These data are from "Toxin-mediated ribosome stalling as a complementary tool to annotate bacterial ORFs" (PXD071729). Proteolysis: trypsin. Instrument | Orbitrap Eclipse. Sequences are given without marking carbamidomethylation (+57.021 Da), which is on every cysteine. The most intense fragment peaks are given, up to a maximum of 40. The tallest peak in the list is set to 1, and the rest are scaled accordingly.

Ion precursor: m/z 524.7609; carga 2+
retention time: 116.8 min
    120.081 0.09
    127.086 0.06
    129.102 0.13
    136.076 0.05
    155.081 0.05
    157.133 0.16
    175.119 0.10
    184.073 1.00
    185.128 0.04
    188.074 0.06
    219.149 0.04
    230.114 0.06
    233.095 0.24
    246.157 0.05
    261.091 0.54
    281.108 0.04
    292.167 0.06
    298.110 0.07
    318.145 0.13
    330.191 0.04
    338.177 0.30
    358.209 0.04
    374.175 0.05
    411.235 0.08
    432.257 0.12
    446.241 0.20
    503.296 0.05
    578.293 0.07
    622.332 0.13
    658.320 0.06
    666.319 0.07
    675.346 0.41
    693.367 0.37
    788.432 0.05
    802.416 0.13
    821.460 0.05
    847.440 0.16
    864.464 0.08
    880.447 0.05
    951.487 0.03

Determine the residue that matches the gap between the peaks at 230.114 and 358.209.
The difference is 128.095, which corresponds to lysine (K), residue mass 128.095.

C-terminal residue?
Asparagine (N)

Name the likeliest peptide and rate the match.
MELPGYKPN - 99%

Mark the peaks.
| m/z | ion |
|---|---|
| 230.114 | y2 |
| 358.209 | y3 |
| 578.293 | y5 |
| 675.346 | y6 |
| 338.177 | y6++ |
| 788.432 | y7 |
| 261.091 | b2 |
| 374.175 | b3 |
| 658.320 | y6-NH3 |
| 233.095 | a2 |
| 318.145 | internal-PGY |
| 446.241 | internal-PGYK |
| 136.076 | immonium Y |

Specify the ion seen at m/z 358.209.
Assignment for m/z 358.209: y3, i.e. the last 3 residues (KPN), charge 1+.